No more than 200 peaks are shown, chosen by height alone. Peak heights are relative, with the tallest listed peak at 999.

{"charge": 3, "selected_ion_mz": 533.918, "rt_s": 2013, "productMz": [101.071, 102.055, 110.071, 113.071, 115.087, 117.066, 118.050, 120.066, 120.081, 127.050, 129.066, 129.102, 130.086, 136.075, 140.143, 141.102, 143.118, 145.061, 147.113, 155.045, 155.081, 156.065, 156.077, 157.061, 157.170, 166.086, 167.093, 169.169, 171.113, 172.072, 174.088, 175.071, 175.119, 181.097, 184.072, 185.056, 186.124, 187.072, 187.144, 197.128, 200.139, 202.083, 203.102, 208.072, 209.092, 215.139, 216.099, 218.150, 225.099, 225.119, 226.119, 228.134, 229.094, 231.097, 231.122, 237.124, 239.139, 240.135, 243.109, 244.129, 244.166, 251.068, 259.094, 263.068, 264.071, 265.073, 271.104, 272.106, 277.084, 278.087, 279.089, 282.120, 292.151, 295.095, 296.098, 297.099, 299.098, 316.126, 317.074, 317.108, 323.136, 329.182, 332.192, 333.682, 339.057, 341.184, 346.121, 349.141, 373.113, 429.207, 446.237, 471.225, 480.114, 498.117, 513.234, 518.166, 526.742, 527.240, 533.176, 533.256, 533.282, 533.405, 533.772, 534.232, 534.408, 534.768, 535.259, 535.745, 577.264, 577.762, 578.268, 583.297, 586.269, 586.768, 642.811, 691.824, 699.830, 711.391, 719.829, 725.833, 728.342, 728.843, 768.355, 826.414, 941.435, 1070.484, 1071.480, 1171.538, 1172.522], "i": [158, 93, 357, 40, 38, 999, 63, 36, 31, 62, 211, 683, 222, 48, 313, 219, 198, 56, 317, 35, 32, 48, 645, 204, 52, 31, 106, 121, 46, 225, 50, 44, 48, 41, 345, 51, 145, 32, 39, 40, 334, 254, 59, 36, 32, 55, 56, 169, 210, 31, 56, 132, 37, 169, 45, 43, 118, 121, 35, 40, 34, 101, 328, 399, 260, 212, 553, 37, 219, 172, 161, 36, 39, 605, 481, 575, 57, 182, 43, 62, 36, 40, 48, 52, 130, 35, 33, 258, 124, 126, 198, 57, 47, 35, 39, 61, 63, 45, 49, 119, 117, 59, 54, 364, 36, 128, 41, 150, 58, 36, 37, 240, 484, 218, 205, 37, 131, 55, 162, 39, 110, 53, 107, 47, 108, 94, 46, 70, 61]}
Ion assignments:
147.113  y1 +K
218.150  y2 +A
332.192  y3 +N
446.237  y4 +N
583.297  y5 +H
292.151  y5 2+
711.391  y6 +K
826.414  y7 +D
941.435  y8 +D
471.225  y8 2+
1070.484  y9 +E
535.745  y9 2+
1171.538  y10 +T
586.269  y10 2+
642.811  y11 2+ +L
699.830  y12 2+ +N
728.342  y13 2+ +G
145.061  b1 +[Carbamidomethyl]-S
202.083  b2 +G
316.126  b3 +N
429.207  b4 +L
129.102  y1-H2O
130.086  y1-NH3
200.139  y2-H2O
526.742  y9-H2O 2+
577.264  y10-H2O 2+
719.829  y13-NH3 2+
184.072  b2-H2O
299.098  b3-NH3
513.234  b5-NH3
117.066  a1
174.088  a2
329.182  internal NLT
102.055  immonium E
110.071  immonium H
527.240  y9-H2O 2+ M+1
577.762  y10-H2O 2+ M+1
578.268  y10-H2O 2+ M+2
586.768  y10 2+ M+1
728.843  y13 2+ M+1
1071.480  y9 M+1
Ranked matches:
1. [Carbamidomethyl]-SGNLTEDDKHNNAK, probability 85%
2. other, probability 15%
Modified residues: carbamidomethylation on the N-terminus; Molecular formula: C63H102N22O27; Matched intensity: 39%; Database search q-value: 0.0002; Source protein: Plastin-3 (PLS3, P13797); Protein positions: 574-587; Precursor neutral mass: 1598.732 Da

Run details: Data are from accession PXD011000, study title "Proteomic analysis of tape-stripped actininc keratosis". Sample source (organism): Homo sapiens. Cleaved with trypsin. The measurements used Q Exactive as the mass spectrometer and HCD for fragmentation.